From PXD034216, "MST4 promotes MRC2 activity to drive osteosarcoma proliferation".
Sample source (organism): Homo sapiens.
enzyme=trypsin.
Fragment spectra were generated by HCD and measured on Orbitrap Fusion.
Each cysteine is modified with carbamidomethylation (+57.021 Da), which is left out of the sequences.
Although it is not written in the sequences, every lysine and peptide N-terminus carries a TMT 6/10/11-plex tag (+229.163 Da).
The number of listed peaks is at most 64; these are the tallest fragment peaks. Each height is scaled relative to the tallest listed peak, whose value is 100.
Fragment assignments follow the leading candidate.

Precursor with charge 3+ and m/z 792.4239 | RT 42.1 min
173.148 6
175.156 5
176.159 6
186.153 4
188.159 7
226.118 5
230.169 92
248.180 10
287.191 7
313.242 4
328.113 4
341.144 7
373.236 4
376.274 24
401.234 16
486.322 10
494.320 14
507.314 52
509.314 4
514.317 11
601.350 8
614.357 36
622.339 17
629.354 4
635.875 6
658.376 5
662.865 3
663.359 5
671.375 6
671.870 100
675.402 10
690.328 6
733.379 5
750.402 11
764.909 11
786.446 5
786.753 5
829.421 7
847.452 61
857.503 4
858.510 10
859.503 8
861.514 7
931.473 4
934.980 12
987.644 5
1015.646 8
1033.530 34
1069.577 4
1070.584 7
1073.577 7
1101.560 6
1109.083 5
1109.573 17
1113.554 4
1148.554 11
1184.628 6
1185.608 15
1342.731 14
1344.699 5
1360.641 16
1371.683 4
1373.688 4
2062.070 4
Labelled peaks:
376.274: y1 +K
507.314: y2 +M
622.339: y3 +D
750.402: y4 +Q
847.452: y5 +P
1033.530: y6 +W
1148.554: y7 +D
1360.641: y9 +PD
931.473: y12(2+) +SGK
287.191: b1 +G
401.234: b2 +N
514.317: b3 +L
601.350: b4 +S
658.376: b5 +G
614.357: b8(2+) +KPD
1342.731: b9 +D
671.870: b9(2+)
764.909: b10(2+) +W
934.980: b13(2+) +PQD
733.379: y4-NH3
662.865: b9-H2O(2+)
663.359: b9-NH3(2+)
373.236: a2
486.322: a3
786.753: prec-NH3(3+)
226.118: int. PQ
328.113: int. PDD
341.144: int. PQD
230.169: cleaved tag
Rank 1: GNLSGKPDDWPQDMK
Confidence: confident, 99%
PTMs: only the fixed ones; Formula: C96[13C]12H170N23[15N]3O31S; Calculated monoisotopic mass: 2374.2560 Da; Explained intensity: 72%; Backbone bonds with an ion: 13 of 14; Source protein: Leukocyte receptor cluster member 8 (LENG8, Q96PV6); Precursor neutral mass: 2374.250 Da; Residues whose order the peaks leave open: P7-D8